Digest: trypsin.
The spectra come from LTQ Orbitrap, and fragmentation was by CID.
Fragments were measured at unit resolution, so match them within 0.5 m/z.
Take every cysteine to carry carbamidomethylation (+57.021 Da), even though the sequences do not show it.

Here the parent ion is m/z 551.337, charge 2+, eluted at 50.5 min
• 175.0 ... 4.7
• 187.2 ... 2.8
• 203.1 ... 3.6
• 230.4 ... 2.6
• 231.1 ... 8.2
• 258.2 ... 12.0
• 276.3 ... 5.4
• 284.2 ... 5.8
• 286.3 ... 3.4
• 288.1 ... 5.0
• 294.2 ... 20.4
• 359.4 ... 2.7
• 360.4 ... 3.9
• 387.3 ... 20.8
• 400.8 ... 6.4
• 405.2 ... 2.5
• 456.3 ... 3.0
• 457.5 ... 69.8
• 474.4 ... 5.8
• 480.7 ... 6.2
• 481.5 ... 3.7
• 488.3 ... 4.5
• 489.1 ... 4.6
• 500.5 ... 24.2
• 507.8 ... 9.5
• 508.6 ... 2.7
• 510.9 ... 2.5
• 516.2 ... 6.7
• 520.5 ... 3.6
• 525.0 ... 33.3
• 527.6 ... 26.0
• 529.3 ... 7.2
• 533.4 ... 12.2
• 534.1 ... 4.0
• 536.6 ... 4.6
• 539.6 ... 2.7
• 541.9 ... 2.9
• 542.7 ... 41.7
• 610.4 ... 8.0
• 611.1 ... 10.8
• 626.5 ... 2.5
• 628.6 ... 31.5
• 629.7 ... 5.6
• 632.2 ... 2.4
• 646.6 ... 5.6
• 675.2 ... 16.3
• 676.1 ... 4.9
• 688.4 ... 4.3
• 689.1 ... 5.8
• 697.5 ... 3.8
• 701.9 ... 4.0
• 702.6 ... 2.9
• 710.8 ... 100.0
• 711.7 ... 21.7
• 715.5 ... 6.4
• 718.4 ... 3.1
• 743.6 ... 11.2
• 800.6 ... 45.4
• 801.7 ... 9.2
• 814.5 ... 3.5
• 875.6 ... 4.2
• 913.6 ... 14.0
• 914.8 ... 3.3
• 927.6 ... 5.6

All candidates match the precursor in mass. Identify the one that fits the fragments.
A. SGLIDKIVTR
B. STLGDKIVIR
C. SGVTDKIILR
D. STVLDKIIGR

STLGDKIVIR, choice B. Number of matched b and y ions: 6 for A, 16 for B, 7 for C and 10 for D.

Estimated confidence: near certain, 99%
Annotated peaks:
284.2	b3-H2O
359.4	b4
387.3	y3
456.3	b5-H2O
457.5	y8++
474.4	b5
500.5	y4
507.8	y9++
542.7	prec-H2O++
628.6	y5
629.7	y5 isotope
697.5	b7-H2O
715.5	b7
743.6	y6
800.6	y7
801.7	y7 isotope
814.5	b8
913.6	y8
914.8	y8 isotope
927.6	b9